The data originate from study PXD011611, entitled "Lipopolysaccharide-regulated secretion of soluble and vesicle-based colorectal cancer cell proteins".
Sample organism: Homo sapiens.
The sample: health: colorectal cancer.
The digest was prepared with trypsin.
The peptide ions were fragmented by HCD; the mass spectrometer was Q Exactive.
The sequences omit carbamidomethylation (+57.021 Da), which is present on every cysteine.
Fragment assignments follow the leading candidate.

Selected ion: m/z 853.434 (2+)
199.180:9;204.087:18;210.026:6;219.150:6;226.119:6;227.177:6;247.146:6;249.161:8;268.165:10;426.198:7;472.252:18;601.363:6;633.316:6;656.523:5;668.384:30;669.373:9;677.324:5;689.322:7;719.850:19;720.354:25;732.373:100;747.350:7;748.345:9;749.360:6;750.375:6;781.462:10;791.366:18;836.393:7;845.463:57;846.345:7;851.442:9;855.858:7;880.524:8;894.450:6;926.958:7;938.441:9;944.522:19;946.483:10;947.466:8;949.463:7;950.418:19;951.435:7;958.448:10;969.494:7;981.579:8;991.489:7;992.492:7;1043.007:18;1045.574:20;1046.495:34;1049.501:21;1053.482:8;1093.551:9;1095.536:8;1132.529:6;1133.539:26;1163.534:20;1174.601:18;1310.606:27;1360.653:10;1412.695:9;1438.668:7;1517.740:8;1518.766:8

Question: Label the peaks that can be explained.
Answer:
mz,ion
268.165,b3
633.316,y6
719.850,y12²⁺
720.354,y12²⁺ isotope
748.345,y7
950.418,y8
1049.501,y9
1163.534,y10
1174.601,b10
1310.606,y11
1412.695,b13-H2O
1438.668,y12

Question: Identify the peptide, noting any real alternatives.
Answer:
  GPIKFNVW[Oxidation]DTAGQEK, probability 90%